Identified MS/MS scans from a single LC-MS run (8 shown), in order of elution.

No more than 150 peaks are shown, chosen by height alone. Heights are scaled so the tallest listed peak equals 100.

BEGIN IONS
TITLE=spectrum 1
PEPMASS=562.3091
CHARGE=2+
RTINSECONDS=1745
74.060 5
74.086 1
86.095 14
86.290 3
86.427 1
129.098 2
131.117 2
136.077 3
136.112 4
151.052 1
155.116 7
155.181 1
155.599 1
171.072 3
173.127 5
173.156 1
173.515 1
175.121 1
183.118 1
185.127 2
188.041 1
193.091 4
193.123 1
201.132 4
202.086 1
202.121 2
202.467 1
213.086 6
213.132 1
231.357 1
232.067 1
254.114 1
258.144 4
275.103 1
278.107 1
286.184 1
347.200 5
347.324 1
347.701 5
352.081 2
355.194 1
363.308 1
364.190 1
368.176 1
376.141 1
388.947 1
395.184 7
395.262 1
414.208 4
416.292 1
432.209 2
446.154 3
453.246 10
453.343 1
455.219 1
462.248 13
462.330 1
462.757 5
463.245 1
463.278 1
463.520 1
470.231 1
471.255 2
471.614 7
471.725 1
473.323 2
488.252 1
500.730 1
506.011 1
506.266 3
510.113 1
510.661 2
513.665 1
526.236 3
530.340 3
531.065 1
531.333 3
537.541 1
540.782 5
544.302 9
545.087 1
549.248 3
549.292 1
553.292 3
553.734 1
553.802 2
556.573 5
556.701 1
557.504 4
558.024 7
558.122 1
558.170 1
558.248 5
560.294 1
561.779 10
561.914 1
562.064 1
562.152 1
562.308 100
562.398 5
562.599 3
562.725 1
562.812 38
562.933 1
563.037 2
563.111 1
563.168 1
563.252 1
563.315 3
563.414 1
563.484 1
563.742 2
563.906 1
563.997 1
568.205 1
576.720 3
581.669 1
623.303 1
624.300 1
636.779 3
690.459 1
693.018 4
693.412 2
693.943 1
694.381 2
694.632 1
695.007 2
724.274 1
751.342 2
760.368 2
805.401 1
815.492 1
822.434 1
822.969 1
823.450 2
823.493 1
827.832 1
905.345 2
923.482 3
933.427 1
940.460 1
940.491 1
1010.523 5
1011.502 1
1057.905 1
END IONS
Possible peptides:
* LSTEYGGLKR - 0.99
Chemical formula: C49H82N14O16; Bond coverage: 8 of 9; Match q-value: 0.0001; From protein: Small ribosomal subunit protein eS19 (rps19R, I3R5X7); Location: 71-80; Precursor neutral mass: 1122.604 Da; Order taken from the database: L8-K9
Identified fragments: 74.060: immonium T | 86.095: immonium L/I | 136.077: immonium Y | 173.127: a2 | 175.121: y1 | 286.184: y2-NH3 | 347.200: y6 2+ | 347.701: y6 2+ M+1 | 416.292: y3 | 453.246: y8-H2O 2+ | 462.248: y8 2+ | 473.323: y4 | 530.340: y5 | 553.292: prec-H2O 2+ | 553.802: prec-NH3 2+ | 562.308: prec 2+ | 693.412: y6 | 805.401: y7-NH3 | 822.434: y7 | 923.482: y8 | 1010.523: y9

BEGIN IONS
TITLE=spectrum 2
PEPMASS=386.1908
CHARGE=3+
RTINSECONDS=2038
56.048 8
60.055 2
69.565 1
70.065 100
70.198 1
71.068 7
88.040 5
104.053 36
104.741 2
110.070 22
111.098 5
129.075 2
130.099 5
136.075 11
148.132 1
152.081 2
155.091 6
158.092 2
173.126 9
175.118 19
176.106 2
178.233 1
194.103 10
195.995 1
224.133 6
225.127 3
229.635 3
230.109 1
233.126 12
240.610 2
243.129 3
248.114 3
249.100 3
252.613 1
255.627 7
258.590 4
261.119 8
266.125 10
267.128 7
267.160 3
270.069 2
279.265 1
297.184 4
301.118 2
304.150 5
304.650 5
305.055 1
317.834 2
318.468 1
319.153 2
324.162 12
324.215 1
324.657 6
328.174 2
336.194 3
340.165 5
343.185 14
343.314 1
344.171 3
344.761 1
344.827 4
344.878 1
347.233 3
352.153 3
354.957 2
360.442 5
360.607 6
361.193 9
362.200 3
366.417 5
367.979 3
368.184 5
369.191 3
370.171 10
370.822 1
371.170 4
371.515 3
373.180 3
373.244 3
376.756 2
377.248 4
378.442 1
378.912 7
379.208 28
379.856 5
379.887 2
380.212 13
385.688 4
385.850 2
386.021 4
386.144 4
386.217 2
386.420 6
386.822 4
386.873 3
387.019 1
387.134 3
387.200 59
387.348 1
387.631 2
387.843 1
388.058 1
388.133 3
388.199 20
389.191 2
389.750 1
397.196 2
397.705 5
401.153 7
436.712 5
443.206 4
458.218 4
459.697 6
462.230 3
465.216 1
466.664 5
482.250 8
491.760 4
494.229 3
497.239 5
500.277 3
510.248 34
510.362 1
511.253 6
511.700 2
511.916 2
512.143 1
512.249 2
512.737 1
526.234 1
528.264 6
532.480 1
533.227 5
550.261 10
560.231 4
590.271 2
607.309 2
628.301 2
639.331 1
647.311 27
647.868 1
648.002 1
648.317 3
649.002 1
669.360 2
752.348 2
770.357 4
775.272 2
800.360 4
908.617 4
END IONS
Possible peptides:
* HQIMPYPDR - 0.99
Chemical formula: C51H77N15O14S; Bond coverage: 6 of 8; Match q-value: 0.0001; Precursor neutral mass: 1155.551 Da; Order taken from the database: H1-Q2, P7-D8
Identified fragments: 70.065: immonium P | 71.068: immonium P M+1 | 88.040: immonium D | 104.053: immonium M | 110.070: immonium H | 136.075: immonium Y | 158.092: y1-NH3 | 175.118: y1 | 194.103: y3 2+ | 248.114: b2-H2O | 249.100: b2-NH3 | 255.627: b4 2+ | 266.125: b2 | 304.150: b5 2+ | 324.162: y5 2+ | 361.193: b3-H2O | 370.171: y3-NH3 | 379.208: b3 | 380.212: b3 M+1 | 482.250: a4 | 510.248: b4 | 511.253: b4 M+1 | 533.227: y4-NH3 | 550.261: y4 | 590.271: b5-NH3 | 607.309: b5 | 647.311: y5 | 648.317: y5 M+1 | 752.348: b6-H2O | 770.357: b6

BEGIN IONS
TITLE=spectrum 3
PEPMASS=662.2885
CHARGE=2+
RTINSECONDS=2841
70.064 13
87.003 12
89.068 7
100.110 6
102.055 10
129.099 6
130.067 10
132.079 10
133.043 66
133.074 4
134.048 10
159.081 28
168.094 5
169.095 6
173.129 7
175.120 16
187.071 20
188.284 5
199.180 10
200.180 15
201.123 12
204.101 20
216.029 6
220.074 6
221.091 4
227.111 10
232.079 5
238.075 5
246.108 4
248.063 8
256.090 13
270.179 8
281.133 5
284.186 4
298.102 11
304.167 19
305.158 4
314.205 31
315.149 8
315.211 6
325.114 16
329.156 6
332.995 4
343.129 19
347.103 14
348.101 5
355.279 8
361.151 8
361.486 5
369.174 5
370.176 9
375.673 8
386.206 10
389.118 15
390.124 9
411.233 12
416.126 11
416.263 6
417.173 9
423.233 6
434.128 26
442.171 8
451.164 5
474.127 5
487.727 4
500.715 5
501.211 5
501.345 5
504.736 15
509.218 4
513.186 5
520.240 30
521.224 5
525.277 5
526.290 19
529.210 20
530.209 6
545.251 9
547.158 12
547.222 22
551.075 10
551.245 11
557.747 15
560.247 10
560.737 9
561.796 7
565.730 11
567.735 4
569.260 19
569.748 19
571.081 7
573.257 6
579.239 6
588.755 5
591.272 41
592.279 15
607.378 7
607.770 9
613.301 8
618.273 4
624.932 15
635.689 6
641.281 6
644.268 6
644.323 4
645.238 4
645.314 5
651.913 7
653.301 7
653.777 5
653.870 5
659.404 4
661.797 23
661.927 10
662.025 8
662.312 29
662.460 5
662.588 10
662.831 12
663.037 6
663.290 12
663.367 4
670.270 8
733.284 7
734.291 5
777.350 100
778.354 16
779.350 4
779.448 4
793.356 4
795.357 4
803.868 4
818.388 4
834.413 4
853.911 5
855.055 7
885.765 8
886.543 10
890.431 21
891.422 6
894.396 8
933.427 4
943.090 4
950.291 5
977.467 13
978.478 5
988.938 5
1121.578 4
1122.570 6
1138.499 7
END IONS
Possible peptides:
* DAC(cam)SLWATDER - 0.99
Chemical formula: C54H82N16O21S; Bond coverage: 8 of 10; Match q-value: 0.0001; From protein: 2-methylcitrate dehydratase (prpD, I3R9U2); Location: 60-70; Precursor neutral mass: 1322.562 Da; Order taken from the database: D1-A2, T8-D9
Identified fragments: 102.055: immonium E | 133.043: immonium C(cam) | 134.048: immonium C(cam) M+1 | 175.120: y1 | 187.071: b2 | 304.167: y2 | 347.103: b3 | 361.151: internal-C(cam)SL | 416.126: b4-H2O | 434.128: b4 | 520.240: y4 | 529.210: b5-H2O | 530.209: b5-H2O M+1 | 547.222: b5 | 560.247: y9-H2O 2+ | 560.737: y9-NH3 2+ | 569.260: y9 2+ | 573.257: y5-H2O | 591.272: y5 | 592.279: y5 M+1 | 653.777: prec-NH3 2+ | 733.284: b6 | 734.291: b6 M+1 | 777.350: y6 | 778.354: y6 M+1 | 779.350: y6 M+2 | 890.431: y7 | 977.467: y8 | 978.478: y8 M+1

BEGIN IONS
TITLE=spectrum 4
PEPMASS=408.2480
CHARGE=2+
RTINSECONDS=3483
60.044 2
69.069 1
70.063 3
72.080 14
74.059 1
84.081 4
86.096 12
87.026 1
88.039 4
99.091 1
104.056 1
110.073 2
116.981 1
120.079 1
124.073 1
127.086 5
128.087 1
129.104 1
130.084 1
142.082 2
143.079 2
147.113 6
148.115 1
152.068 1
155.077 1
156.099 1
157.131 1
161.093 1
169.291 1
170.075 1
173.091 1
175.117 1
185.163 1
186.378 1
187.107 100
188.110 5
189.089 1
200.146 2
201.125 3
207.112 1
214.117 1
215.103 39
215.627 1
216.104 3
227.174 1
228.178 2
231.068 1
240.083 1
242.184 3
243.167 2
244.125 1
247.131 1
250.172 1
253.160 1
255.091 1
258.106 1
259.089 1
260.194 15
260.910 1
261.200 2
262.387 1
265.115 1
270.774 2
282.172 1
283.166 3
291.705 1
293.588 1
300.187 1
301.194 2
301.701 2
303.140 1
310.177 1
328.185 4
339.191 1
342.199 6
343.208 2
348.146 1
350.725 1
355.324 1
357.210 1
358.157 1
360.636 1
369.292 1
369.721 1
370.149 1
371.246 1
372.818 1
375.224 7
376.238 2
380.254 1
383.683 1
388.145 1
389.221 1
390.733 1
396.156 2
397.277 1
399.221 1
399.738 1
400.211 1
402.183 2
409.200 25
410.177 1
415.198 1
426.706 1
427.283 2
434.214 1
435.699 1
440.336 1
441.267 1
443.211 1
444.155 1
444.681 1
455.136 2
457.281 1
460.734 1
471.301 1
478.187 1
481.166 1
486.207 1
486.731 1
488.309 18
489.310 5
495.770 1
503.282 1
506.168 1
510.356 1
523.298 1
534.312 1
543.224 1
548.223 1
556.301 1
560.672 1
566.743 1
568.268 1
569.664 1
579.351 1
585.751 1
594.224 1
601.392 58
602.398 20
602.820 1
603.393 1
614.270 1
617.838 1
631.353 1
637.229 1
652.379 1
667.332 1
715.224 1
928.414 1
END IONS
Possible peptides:
* DVILDLK - 0.95
Chemical formula: C37H66N8O12; Bond coverage: 5 of 6; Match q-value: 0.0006; From protein: 4Fe-4S dicluster domain-containing protein (hdrD, I3R150); Location: 325-331; Precursor neutral mass: 814.481 Da; Order taken from the database: D1-V2
Identified fragments: 72.080: immonium V | 84.081: immonium K-NH3 | 86.096: immonium L/I | 88.039: a1 | 129.104: y1-H2O | 130.084: y1-NH3 | 147.113: y1 | 148.115: y1 M+1 | 187.107: a2 | 188.110: a2 M+1 | 215.103: b2 | 227.174: internal-IL | 242.184: y2-H2O | 243.167: y2-NH3 | 260.194: y2 | 261.200: y2 M+1 | 300.187: a3 | 301.194: y5 2+ | 310.177: b3-H2O | 328.185: b3 | 357.210: y3-H2O | 375.224: y3 | 399.738: prec-NH3 2+ | 441.267: b4 | 488.309: y4 | 489.310: y4 M+1 | 556.301: b5 | 601.392: y5 | 602.398: y5 M+1

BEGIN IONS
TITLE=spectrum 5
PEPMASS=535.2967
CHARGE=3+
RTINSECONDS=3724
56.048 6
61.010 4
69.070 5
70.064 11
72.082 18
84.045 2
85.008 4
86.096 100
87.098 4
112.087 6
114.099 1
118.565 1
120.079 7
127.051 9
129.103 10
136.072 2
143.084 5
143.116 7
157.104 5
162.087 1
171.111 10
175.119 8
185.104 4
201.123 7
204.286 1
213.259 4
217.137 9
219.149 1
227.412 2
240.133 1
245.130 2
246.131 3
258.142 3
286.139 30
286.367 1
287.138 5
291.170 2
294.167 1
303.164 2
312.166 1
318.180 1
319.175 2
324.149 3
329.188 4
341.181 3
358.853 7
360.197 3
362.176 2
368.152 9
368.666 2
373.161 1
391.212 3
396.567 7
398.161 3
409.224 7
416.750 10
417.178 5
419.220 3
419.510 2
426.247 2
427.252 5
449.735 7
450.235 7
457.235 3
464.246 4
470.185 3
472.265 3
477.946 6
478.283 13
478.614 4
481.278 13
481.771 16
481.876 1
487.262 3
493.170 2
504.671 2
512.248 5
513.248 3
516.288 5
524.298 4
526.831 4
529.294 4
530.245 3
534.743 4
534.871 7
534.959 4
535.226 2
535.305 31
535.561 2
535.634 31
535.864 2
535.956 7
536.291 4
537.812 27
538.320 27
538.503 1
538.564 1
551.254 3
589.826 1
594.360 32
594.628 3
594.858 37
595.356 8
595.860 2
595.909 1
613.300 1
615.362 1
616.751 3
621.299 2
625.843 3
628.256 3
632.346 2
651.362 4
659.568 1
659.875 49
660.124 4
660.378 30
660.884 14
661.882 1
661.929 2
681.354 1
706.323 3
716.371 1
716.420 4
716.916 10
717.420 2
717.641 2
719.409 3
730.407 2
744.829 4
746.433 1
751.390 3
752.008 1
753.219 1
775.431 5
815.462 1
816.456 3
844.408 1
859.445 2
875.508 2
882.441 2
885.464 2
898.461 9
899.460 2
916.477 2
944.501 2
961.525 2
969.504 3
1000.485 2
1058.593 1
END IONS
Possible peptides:
* GDIMLLEIHRPGPR - 0.99
Chemical formula: C70H118N22O19S; Bond coverage: 11 of 13; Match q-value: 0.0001; Precursor neutral mass: 1602.868 Da; Order taken from the database: H9-R10, G12-P13
Identified fragments: 70.064: immonium P | 84.045: immonium E-H2O | 86.096: immonium L/I | 87.098: immonium L/I M+1 | 112.087: immonium R-NH3 | 175.119: y1 | 217.137: internal-IM-CO | 245.130: internal-IM | 258.142: a3 | 286.139: b3 | 294.167: internal-HR | 312.166: y3-NH3 | 329.188: y3 | 409.224: y4-NH3 | 416.750: y7 2+ | 417.178: b4 | 426.247: y4 | 472.265: y8-H2O 2+ | 477.946: y12 3+ | 481.278: y8 2+ | 487.262: internal-MLLE | 512.248: b5-H2O | 513.248: b5-H2O M+1 | 516.288: y13 3+ | 529.294: prec-H2O 3+ | 536.291: internal-EIHR | 537.812: y9 2+ | 589.826: b10 2+ | 594.360: y10 2+ | 594.858: y10 2+ M+1 | 595.356: y10 2+ M+2 | 595.860: y10 2+ M+3 | 651.362: y11-NH3 2+ | 659.875: y11 2+ | 660.378: y11 2+ M+1 | 660.884: y11 2+ M+2 | 716.420: y12 2+ | 719.409: y6 | 815.462: y7-NH3 | 885.464: b8 | 944.501: y8-NH3 | 961.525: y8

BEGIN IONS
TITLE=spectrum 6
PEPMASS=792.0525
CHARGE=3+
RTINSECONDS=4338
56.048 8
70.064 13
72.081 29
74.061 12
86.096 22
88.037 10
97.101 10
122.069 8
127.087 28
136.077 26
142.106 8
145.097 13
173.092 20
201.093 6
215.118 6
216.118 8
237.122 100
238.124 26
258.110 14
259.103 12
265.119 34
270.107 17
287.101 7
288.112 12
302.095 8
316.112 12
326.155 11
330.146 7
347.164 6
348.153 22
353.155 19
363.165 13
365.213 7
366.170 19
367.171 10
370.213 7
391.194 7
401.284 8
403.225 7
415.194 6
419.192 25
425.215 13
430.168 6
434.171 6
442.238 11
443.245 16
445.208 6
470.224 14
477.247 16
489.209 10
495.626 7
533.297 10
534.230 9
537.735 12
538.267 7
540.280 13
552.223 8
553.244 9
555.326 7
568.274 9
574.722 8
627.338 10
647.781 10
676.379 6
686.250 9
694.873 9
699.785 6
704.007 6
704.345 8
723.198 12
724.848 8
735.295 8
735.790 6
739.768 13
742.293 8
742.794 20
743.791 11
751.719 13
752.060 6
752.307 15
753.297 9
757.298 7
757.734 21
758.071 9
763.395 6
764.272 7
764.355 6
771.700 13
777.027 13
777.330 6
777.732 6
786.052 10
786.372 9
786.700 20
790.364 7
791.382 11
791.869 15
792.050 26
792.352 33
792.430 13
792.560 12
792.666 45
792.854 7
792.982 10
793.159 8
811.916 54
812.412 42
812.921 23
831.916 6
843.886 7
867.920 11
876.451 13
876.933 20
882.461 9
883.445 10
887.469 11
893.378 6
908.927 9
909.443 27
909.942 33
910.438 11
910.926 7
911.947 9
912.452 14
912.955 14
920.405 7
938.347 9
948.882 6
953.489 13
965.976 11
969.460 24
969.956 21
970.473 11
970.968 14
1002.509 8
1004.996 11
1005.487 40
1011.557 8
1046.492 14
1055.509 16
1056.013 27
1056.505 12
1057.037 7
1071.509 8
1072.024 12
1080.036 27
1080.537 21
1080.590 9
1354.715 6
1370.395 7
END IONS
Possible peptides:
* TYTADAEPGDTVTVAGWVHEVR - 0.90
Chemical formula: C104H156N28O36; Bond coverage: 11 of 21; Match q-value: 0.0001; From protein: Aspartate--tRNA(Asp/Asn) ligase (aspS, I3R2A4); Location: 5-26; Precursor neutral mass: 2373.136 Da; Order taken from the database: T1-Y2, G9-V14, G16-V18, E20-R22
Identified fragments: 70.064: immonium P | 72.081: immonium V | 74.061: a1 | 136.077: immonium Y | 237.122: a2 | 238.124: a2 M+1 | 265.119: b2 | 270.107: internal-PGD | 316.112: internal-DAE | 348.153: b3-H2O | 366.170: b3 | 367.171: b3 M+1 | 403.225: y3 | 419.192: b4-H2O | 470.224: internal-PGDTV | 477.247: y8 2+ | 534.230: b5-H2O | 540.280: y4 | 552.223: b5 | 704.007: y20 3+ | 704.345: y20 3+ M+1 | 752.307: b7 | 763.395: y14 2+ | 786.052: prec-H2O 3+ | 786.372: prec-NH3 3+ | 786.700: prec-NH3 3+ M+1 | 792.050: prec 3+ | 811.916: y15 2+ | 812.412: y15 2+ M+1 | 812.921: y15 2+ M+2 | 867.920: y16-NH3 2+ | 876.451: y16 2+ | 882.461: y7 | 911.947: y17 2+ | 912.452: y17 2+ M+1 | 912.955: y17 2+ M+2 | 953.489: y8 | 969.460: y18 2+ | 969.956: y18 2+ M+1 | 1004.996: y19 2+ | 1046.492: y20-H2O 2+ | 1055.509: y20 2+ | 1056.013: y20 2+ M+1

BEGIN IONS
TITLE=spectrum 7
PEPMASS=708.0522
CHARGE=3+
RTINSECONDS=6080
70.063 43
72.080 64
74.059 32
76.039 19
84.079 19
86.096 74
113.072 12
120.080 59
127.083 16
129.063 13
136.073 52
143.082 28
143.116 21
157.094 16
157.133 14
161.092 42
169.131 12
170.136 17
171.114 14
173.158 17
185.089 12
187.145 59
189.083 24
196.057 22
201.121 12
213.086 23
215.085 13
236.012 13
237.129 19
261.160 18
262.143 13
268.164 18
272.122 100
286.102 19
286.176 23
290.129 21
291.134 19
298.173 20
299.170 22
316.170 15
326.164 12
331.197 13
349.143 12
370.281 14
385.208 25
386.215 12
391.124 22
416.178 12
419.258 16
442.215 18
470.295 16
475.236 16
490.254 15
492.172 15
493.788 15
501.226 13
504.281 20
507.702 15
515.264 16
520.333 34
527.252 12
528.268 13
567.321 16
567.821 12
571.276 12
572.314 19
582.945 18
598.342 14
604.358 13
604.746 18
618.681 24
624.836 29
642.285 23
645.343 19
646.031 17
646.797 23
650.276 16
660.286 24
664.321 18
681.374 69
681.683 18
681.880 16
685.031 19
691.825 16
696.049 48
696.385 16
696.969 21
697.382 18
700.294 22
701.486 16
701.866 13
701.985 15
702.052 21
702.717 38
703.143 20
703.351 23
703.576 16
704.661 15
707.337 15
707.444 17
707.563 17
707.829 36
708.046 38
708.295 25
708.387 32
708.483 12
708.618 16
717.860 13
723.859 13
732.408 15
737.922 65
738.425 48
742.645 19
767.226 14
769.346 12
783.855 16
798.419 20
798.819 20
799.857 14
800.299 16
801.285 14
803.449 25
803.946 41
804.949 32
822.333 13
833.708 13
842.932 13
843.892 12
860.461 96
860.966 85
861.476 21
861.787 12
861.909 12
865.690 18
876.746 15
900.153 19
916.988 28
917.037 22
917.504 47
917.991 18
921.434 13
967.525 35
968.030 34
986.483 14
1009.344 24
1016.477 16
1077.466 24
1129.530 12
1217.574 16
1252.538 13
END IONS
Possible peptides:
* STTINMLLDFVRPTSGTIR - 0.99
Chemical formula: C92H156N26O29S; Bond coverage: 9 of 18; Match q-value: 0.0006; From protein: ABC transporter ATP-binding protein (ccmA, I3R8X5); Location: 58-76; Precursor neutral mass: 2121.135 Da; Order taken from the database: S1-T2, V11-R19
Identified fragments: 70.063: immonium P | 72.080: immonium V | 74.059: immonium T | 86.096: immonium L/I | 120.080: immonium F | 161.092: a2 | 189.083: b2 | 262.143: a3 | 272.122: b3-H2O | 290.129: b3 | 385.208: b4-H2O | 386.215: b4-H2O M+1 | 493.788: y9 2+ | 567.321: y10 2+ | 567.821: y10 2+ M+1 | 624.836: y11 2+ | 681.374: y12 2+ | 681.880: y12 2+ M+1 | 702.052: prec-H2O 3+ | 708.046: prec 3+ | 708.387: prec 3+ M+1 | 737.922: y13 2+ | 738.425: y13 2+ M+1 | 803.449: y14 2+ | 803.946: y14 2+ M+1 | 860.461: y15 2+ | 860.966: y15 2+ M+1 | 861.476: y15 2+ M+2 | 916.988: y16 2+ | 967.525: y17 2+ | 968.030: y17 2+ M+1

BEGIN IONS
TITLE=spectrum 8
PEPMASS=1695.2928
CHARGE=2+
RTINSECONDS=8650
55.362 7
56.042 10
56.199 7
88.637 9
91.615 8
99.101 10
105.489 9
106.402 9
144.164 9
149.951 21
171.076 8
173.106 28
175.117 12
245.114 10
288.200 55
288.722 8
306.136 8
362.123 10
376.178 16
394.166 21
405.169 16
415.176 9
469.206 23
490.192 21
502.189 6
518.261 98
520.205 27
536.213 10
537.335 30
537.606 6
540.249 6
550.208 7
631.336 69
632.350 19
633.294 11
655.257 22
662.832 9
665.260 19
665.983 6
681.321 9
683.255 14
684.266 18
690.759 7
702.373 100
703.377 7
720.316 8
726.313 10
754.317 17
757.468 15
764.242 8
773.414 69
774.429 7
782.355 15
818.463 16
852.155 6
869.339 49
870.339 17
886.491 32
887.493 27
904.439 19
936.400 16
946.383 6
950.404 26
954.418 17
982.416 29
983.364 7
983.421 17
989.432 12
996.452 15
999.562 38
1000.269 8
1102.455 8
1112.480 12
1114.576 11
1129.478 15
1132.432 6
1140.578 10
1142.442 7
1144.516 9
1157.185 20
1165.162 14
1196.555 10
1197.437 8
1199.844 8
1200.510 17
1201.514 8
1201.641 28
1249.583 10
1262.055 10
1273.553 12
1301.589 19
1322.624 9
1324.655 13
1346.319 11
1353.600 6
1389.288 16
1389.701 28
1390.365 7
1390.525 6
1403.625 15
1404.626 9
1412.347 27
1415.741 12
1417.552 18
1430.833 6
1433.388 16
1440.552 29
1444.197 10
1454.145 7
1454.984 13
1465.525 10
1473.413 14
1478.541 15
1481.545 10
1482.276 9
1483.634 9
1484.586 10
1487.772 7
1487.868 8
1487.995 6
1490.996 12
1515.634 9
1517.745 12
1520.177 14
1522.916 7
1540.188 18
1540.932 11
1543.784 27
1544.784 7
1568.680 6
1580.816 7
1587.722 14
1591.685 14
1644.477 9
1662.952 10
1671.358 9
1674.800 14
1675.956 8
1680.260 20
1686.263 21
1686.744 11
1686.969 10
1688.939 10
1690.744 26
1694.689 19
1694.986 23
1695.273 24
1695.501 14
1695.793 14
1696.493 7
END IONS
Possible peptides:
* DAFDAYADIFATDVAEMQDVSDLLAAIDDLR - 0.99
Chemical formula: C148H225N35O54S; Bond coverage: 21 of 30; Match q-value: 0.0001; From protein: Gas vesicle protein C (gvpC, Q02228); Location: 85-115; Precursor neutral mass: 3388.571 Da; Order taken from the database: D1-A5, D13-V14, A15-E16, D19-V20, S21-D22
Identified fragments: 175.117: y1 | 288.200: y2 | 502.189: b5-H2O | 518.261: y4 | 520.205: b5 | 631.336: y5 | 665.260: b6-H2O | 683.255: b6 | 702.373: y6 | 703.377: y6 M+1 | 754.317: b7 | 773.414: y7 | 869.339: b8 | 870.339: b8 M+1 | 886.491: y8 | 887.493: y8 M+1 | 954.418: a9 | 982.416: b9 | 983.421: b9 M+1 | 999.562: y9 | 1129.478: b10 | 1200.510: b11 | 1201.514: b11 M+1 | 1201.641: y11 | 1301.589: b12 | 1415.741: y13 | 1515.634: b14 | 1520.177: y28-NH3 2+ | 1543.784: y14 | 1544.784: y14 M+1 | 1568.680: b15-H2O | 1674.800: y15 | 1686.263: prec-H2O 2+ | 1686.744: prec-NH3 2+ | 1695.273: prec 2+

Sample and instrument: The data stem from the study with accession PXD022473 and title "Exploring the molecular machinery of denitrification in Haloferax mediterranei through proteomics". The biological source of the sample is Haloferax mediterranei ATCC 33500. Sample conditions: strain: R-4 (ATCC 33500); material: membrane fraction (detergent micelles); genotype: wild type; treatment: anaerobic with 50 mM nitrate (denitrifying); time: 6 days anaerobic incubation; medium: 20% salt water with 0.5% yeast extract; extract: Triton X-100 solubilised membrane proteins; method: reversed-phase peptide LC, positive ESI QTOF, Auto MS/MS. The proteins underwent trypsin digestion. Fragmented using CID.